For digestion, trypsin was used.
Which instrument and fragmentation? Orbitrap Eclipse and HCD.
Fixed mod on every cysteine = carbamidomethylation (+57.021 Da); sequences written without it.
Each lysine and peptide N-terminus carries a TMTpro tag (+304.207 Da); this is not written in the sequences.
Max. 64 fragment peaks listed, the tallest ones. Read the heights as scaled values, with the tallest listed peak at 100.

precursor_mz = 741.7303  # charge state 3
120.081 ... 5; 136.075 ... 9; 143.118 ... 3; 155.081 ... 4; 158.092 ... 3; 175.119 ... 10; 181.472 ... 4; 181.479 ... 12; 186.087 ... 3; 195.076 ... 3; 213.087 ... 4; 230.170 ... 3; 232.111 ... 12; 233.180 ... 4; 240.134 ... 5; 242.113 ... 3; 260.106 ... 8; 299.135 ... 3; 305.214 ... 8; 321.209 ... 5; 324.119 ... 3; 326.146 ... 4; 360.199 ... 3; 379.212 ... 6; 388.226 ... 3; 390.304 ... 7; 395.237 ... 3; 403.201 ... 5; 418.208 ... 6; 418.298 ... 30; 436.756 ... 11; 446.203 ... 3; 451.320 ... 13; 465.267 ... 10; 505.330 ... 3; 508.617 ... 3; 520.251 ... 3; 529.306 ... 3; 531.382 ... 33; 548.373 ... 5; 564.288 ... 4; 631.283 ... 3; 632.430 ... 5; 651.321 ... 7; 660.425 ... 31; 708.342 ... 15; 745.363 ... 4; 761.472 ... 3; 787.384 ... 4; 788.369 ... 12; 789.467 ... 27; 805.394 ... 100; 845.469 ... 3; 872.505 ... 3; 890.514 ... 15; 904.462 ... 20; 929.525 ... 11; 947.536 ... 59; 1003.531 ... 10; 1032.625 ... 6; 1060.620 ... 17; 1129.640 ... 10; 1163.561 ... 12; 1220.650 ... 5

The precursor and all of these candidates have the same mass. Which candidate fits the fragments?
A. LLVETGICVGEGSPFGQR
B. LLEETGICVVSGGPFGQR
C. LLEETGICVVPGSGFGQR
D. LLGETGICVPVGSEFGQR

LLEETGICVVPGSGFGQR, choice C. Matched ions (b and y): 4 for A, 15 for B, 18 for C and 4 for D.

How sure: 0.99
Peaks accounted for: 120.081 imm(F) | 155.081 PG internal | 158.092 y1-NH3 | 175.119 y1 | 186.087 GQ internal | 232.111 CV-CO internal | 242.113 PGS internal | 260.106 CV internal | 299.135 PGSG internal | 305.214 intact tag | 360.199 y3 | 390.304 a1 | 403.201 y8^2+ | 418.298 b1 | 446.203 PGSGF internal | 531.382 b2 | 564.288 y5 | 632.430 a3 | 651.321 y6 | 660.425 b3 | 708.342 y7 | 761.472 a4 | 787.384 y8-H2O | 788.369 y8-NH3 | 789.467 b4 | 805.394 y8 | 872.505 b5-H2O | 890.514 b5 | 904.462 y9 | 929.525 b6-H2O | 947.536 b6 | 1003.531 y10 | 1032.625 a7 | 1060.620 b7 | 1163.561 y11 | 1220.650 b8